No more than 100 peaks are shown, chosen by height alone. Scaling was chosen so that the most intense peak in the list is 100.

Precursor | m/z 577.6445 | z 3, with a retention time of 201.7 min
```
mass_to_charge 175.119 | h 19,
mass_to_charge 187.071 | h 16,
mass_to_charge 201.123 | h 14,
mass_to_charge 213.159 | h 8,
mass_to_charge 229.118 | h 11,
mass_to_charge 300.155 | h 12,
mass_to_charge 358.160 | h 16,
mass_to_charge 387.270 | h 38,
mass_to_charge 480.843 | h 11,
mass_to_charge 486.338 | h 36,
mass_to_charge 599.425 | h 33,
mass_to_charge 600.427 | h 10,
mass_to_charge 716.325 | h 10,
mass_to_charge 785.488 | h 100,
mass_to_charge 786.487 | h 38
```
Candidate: LDEIMNMVGELVLVR
Posterior probability: 0.99
Other contenders: none
Mods: none; Theoretical neutral mass: 1729.9107 Da; Intensity explained: 97%; Cleavages seen: 8 of 14; Protein: Chemotaxis protein CheA (PA1458, G3XCT6); Order not fixed by the main ion series: L1-D2, I4-N6, M7-V8, G9-E10, L13-V14
Assigned peaks: 785.488 y7; 387.270 y3; 786.487 y7 13C; 486.338 y4; 599.425 y5; 175.119 y1; 187.071 internal GE; 358.160 b3; 201.123 a2; 300.155 internal GEL; 229.118 b2; 716.325 b6; 600.427 y5 13C; 213.159 internal LV

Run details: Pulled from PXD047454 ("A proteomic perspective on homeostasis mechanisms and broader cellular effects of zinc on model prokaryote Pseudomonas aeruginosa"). The sample originates from Pseudomonas aeruginosa PAO1. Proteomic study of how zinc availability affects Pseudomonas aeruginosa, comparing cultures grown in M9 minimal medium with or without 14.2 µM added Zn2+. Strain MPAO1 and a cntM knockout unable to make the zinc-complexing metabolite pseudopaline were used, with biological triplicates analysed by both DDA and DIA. Sample conditions: material: cells; medium: M9 minimal medium; time: 16 h (mid-log phase). Enzyme used for proteolysis: trypsin. Tandem mass spectra were obtained on Q Exactive.